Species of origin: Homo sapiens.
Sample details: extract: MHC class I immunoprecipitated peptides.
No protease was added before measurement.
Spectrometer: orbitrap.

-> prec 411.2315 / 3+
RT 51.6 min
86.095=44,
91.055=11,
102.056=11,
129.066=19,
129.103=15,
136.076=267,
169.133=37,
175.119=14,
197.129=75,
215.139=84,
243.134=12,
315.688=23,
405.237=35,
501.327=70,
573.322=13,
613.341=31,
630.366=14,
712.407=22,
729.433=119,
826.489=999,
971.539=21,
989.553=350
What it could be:
#1 EIYPVEIRGR - very strong
Modifications: none | Elemental formula: C55H90N16O16 | Calculated mass: 1230.6721 Da | Bond coverage: 6 of 9 | Protein match: Solute carrier family 2, facilitated glucose transporter member 10 (SLC2A10, O95528) | Taxon: Homo sapiens | Neutral mass: 1230.673 Da | Order not shown by the fragments: E1-I2, I7-G9
Ion assignments:
86.095 → imm L/I
102.056 → a1
136.076 → imm Y
169.133 → int(PV-CO)
175.119 → y1
197.129 → int(PV)
215.139 → a2
243.134 → b2
315.688 → y5²⁺
405.237 → y7-NH3²⁺
501.327 → y4
613.341 → y5-NH3
630.366 → y5
712.407 → y6-NH3
729.433 → y6
826.489 → y7
971.539 → y8-H2O
989.553 → y8